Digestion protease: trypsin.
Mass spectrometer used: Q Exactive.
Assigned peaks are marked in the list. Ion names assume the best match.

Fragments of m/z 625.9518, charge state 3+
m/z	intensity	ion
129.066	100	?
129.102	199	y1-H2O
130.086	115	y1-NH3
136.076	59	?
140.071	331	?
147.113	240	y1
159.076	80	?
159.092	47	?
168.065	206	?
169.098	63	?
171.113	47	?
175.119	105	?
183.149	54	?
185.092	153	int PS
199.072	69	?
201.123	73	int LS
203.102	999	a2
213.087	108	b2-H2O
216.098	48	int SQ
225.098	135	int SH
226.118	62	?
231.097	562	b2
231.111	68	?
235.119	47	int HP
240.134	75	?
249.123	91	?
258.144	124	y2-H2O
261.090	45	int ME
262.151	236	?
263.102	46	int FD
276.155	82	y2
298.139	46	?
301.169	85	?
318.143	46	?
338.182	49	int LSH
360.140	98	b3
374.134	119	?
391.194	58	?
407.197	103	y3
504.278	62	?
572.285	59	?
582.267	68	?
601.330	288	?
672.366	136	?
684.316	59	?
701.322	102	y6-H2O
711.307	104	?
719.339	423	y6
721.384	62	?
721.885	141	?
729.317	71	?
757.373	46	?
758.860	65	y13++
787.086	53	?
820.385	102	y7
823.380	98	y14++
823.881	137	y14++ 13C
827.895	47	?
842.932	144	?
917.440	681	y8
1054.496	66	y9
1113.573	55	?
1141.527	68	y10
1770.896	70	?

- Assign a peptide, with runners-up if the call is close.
  1. TEEFDLSHPTPSQMEK, 99%

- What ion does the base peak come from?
  At m/z 203.102: a2, corresponding to the first 2 residues (TE), charge 1+, minus CO.